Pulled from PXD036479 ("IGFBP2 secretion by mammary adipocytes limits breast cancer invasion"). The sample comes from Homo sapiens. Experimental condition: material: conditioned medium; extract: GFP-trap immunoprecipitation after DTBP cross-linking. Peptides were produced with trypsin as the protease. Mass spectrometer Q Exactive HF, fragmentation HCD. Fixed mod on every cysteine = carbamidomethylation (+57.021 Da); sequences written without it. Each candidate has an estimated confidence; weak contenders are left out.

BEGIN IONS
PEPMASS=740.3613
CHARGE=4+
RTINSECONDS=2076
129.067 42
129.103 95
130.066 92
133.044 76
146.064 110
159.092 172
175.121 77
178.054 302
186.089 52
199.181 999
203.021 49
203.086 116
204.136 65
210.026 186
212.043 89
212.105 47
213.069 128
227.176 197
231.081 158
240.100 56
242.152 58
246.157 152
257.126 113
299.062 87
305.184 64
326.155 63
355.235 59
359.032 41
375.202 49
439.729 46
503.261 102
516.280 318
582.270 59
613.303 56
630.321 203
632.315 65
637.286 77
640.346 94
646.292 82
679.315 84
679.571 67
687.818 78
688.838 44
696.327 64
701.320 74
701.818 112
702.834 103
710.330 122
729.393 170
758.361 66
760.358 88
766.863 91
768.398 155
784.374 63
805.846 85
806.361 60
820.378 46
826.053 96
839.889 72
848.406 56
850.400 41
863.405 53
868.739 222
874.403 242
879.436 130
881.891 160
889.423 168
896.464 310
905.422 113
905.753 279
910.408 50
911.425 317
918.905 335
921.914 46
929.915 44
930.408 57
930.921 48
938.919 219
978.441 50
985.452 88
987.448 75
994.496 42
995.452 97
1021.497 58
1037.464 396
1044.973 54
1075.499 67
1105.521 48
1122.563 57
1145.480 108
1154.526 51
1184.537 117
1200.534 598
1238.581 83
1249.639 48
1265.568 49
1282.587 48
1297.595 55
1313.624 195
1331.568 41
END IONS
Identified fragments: 175.12 y1 +R, 246.16 y2 +A, 375.20 y3 +E, 503.26 y4 +Q, 760.36 y6 +EQ, 874.40 y7 +N, 1037.46 y8 +Y, 1184.54 y9 +F, 805.85 y12 2+ +CH(ox)L, 918.91 y14 2+ +PE, 1238.58 y20 2+, 826.05 y20 3+, 868.74 y22 3+ +GA, 911.43 y23 3+ +Q, 227.18 b2 +LI, 355.24 b3 +Q, 613.30 y5-H2O, 1265.57 y21-NH3 2+, 879.44 b16-NH3 2+, 199.18 a2, 257.13 int. QGA, 640.35 int. PTIRGD, 133.04 C(cam) immonium
Candidate: LIQGAPTIRGDPECH(ox)LFYNEQQEAR
P(correct): 35%
Also possible: LIQGAPTIRGDP(ox)ECHLFYNEQQEAR (15%)
Localization is not certain.
Neutral mass: 2957.416 Da